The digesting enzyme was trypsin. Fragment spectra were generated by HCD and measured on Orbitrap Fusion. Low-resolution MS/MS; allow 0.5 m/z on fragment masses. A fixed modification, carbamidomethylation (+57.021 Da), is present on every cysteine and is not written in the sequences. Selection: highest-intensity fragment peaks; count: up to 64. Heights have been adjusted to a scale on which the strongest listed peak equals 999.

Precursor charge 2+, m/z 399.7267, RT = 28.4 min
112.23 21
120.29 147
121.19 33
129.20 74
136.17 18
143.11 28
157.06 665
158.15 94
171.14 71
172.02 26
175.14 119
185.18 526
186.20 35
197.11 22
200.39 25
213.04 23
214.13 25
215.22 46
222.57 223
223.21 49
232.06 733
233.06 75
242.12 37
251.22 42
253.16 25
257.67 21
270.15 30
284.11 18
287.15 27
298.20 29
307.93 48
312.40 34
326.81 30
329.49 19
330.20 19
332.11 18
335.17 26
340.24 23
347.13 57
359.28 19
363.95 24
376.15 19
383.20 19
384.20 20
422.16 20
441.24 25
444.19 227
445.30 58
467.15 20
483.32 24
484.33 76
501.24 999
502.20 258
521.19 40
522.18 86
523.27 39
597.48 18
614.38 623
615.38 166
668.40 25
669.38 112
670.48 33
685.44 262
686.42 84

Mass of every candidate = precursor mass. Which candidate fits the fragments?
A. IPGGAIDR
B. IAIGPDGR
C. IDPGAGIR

(B)
The counts of b and y ions that match are 2 for A, 12 for B and 3 for C.

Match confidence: almost certain
Interpreted peaks: 157.06 a2; 175.14 y1; 185.18 b2; 215.22 y2-NH3; 222.57 y4++; 232.06 y2; 270.15 a3; 298.20 b3; 347.13 y3; 444.19 y4; 445.30 y4 13C; 483.32 y5-H2O; 501.24 y5; 502.20 y5 13C; 614.38 y6; 615.38 y6 13C; 668.40 y7-NH3; 685.44 y7; 686.42 y7 13C